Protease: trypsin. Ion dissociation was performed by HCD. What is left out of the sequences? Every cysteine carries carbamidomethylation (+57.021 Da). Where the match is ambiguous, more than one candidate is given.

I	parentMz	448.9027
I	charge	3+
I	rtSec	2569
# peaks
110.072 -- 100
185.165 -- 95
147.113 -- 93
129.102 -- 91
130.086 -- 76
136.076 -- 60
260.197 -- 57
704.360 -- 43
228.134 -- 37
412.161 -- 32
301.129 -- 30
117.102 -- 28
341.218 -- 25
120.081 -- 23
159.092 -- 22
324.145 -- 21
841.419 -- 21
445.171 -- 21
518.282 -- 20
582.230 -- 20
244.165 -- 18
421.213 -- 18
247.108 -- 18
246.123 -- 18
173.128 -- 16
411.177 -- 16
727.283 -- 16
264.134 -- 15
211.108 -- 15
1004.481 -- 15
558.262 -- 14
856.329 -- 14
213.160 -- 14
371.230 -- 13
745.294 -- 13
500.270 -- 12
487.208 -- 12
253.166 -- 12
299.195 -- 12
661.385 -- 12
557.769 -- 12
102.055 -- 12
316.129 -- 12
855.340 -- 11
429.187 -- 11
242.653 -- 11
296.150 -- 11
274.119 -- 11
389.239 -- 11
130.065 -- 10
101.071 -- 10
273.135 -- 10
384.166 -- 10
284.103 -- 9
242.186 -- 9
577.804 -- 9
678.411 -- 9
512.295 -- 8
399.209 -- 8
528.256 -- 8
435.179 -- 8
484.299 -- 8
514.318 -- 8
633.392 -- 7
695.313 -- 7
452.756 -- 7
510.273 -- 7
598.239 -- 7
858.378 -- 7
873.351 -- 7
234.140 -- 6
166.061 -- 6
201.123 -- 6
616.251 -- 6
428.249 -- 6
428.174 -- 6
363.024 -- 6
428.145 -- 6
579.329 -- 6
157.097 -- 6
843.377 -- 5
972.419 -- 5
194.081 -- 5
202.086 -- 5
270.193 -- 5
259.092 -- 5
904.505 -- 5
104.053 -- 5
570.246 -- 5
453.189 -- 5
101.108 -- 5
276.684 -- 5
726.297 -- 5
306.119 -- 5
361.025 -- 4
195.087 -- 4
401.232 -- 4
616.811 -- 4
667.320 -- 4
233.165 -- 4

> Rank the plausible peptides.
IVQYHWEELK - 99%

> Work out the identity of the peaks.
147.113 y1, 260.197 y2, 389.239 y3, 518.282 y4, 704.360 y5, 841.419 y6, 421.213 y6 2+, 1004.481 y7, 213.160 b2, 341.218 b3, 129.102 y1-H2O, 130.086 y1-NH3, 242.186 y2-H2O, 371.230 y3-H2O, 500.270 y4-H2O, 557.769 y8-H2O 2+, 558.262 y8-NH3 2+, 185.165 a2, 228.134 int VQ, 259.092 int EE, 273.135 int YH-CO, 296.150 int HW-CO, 301.129 int YH, 316.129 int WE, 324.145 int HW, 429.187 int QYH, 435.179 int HWE-H2O, 445.171 int WEE, 453.189 int HWE, 487.208 int YHW, 528.256 int VQYH, 582.230 int HWEE, 616.251 int YHWE, 101.071 Imm-Q, 101.108 Imm-K, 102.055 Imm-E, 110.072 Imm-H, 136.076 Imm-Y, 159.092 Imm-W

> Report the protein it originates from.
Dyslexia-associated protein KIAA0319-like protein (Kiaa0319l, Q8K135), residues 438 to 447 (not unique: other genes encoding it, 1).

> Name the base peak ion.
m/z 110.072 is Imm-H: the immonium ion of histidine.

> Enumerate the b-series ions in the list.
b2 and b3.